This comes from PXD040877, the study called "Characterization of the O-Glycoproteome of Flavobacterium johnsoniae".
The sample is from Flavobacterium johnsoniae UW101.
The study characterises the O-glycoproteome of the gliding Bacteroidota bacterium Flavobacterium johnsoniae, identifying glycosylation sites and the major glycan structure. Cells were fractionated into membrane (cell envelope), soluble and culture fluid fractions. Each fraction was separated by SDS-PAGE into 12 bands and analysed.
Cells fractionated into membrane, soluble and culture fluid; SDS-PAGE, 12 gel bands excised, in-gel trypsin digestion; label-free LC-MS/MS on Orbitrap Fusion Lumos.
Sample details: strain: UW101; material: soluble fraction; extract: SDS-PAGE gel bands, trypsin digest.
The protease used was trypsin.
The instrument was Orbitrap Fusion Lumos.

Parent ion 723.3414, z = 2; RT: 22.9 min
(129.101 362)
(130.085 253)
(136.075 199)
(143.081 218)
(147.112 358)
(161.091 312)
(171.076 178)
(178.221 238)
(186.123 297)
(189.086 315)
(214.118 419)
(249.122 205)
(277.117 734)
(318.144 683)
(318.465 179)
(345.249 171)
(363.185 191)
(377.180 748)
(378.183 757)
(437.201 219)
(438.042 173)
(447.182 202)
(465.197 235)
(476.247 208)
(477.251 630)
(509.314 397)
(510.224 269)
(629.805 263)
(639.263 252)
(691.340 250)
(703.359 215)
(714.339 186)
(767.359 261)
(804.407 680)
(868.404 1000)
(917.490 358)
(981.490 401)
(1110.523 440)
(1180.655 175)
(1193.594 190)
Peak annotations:
* 147.112 = y1
* 363.185 = y3
* 510.224 = y4
* 639.263 = y5
* 767.359 = y6
* 868.404 = y7
* 981.490 = y8
* 1110.523 = y9
* 189.086 = b2
* 465.197 = b4
* 129.101 = y1-H2O
* 130.085 = y1-NH3
* 703.359 = y6-CH4SO
* 804.407 = y7-CH4SO
* 917.490 = y8-CH4SO
* 1193.594 = y10-CH4SO
* 171.076 = b2-H2O
* 318.144 = b3-H2O
* 447.182 = b4-H2O
* 161.091 = a2
* 437.201 = a4
* 691.340 = precursor-CH4SO++
* 714.339 = precursor-H2O++
* 249.122 = int(TF)
* 277.117 = int(FE)
Match: STFEITKEM(ox)SEK
Confidence: very strong, 99%
Mods: oxidation on M9
Elemental formula: C61H100N14O24S
Calculated monoisotopic mass: 1444.6756 Da
Protein: Fused isobutyryl-CoA mutase (icmF, A5FHG1)
Observed mass: 1444.668 Da
Order not shown by the fragments: S1-T2, S10-E11